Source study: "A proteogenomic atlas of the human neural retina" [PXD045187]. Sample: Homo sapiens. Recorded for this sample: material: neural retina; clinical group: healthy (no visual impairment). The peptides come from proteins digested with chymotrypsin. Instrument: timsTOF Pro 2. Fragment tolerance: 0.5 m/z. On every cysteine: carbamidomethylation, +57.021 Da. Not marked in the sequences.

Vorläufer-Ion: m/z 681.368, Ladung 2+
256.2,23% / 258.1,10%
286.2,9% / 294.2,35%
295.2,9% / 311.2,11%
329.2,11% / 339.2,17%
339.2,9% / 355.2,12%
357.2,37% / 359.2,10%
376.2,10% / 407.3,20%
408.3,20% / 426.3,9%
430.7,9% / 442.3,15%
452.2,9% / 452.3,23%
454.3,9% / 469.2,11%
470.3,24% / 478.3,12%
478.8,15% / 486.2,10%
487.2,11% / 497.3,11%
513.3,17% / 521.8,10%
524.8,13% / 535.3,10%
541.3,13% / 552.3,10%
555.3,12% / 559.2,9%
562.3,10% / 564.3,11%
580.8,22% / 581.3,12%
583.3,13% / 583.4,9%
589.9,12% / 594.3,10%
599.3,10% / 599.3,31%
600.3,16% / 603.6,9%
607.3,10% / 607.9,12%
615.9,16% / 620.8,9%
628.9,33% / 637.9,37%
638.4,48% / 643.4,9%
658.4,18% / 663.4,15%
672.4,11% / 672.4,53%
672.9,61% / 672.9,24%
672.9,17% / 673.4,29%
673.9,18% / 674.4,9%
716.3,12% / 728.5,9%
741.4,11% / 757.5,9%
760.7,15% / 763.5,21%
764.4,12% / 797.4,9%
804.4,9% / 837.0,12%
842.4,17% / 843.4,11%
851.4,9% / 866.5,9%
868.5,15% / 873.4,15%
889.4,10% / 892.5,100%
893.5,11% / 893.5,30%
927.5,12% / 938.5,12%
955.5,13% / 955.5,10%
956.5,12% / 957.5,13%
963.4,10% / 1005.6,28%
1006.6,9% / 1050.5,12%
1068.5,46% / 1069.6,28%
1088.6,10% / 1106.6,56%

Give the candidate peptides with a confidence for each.
SPATIENELIKF [99%]

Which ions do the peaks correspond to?
892.5: y7
1106.6: y9
672.4: prec-H2O++
1068.5: b10
357.2: b4
637.9: y11++
294.2: y2
599.3: b6
1069.6: b10 13C
1005.6: y8
470.3: b5
452.3: b5-H2O
256.2: b3
763.5: y6
407.3: y3
842.4: b8
339.2: b4-H2O
442.3: a5
955.5: b9
581.3: b6-H2O
764.4: y6 13C
1050.5: b10-H2O
938.5: b9-NH3
893.5: y7 13C
329.2: a4
843.4: b8 13C
1088.6: y9-H2O
1006.6: y8 13C